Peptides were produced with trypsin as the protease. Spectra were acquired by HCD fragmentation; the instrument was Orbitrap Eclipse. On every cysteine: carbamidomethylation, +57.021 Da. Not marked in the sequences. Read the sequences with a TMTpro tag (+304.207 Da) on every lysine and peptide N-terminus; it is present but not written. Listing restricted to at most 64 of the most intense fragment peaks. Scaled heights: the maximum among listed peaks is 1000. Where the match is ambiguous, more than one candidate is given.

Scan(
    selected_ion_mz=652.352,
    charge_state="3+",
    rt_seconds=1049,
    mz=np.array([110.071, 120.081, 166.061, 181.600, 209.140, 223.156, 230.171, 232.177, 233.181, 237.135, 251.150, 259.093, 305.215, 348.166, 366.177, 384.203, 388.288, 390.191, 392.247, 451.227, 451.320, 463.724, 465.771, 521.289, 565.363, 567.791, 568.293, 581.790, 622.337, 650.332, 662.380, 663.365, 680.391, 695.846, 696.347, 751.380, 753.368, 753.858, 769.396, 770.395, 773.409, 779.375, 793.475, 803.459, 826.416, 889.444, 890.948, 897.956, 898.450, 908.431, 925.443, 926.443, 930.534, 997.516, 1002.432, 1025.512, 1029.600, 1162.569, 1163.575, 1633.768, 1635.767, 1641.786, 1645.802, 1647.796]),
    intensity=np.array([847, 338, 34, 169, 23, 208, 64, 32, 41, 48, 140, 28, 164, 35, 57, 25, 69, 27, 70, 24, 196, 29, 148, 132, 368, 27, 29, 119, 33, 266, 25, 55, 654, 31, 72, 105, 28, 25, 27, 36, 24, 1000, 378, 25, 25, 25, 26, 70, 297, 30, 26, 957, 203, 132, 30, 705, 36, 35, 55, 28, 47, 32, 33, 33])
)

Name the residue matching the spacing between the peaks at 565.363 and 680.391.
For a gap of 115.028, the match is asparagine (N) with deamidation, with residue mass 115.027.

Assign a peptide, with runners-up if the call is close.
#1 SEEEFVHIN[Deamidated]NK [99%]

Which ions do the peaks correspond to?
m/z 110.071: imm. H
m/z 120.081: imm. F
m/z 209.140: internal VH-CO
m/z 223.156: internal HI-CO
m/z 237.135: internal VH
m/z 251.150: internal HI
m/z 259.093: internal EE
m/z 305.215: tag ion
m/z 366.177: internal HIN[Deamidated]
m/z 384.203: internal FVH
m/z 392.247: b1+
m/z 451.320: y1+
m/z 465.771: y5++
m/z 521.289: b2+
m/z 565.363: y2+
m/z 581.790: b7++
m/z 622.337: a3+
m/z 650.332: b3+
m/z 662.380: y3-H2O+
m/z 663.365: y3-NH3+
m/z 680.391: y3+
m/z 695.846: b9++
m/z 751.380: a4+
m/z 779.375: b4+
m/z 793.475: y4+
m/z 898.450: a5+
m/z 908.431: b5-H2O+
m/z 926.443: b5+
m/z 930.534: y5+
m/z 997.516: a6+
m/z 1025.512: b6+
m/z 1029.600: y6+
m/z 1162.569: b7+

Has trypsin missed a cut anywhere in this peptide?
None were missed.

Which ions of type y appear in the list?
y1, y2, y3, y4, y5 and y6.

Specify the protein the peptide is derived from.
Lysine--tRNA ligase (Kars1, Q99MN1), residues 163 to 173.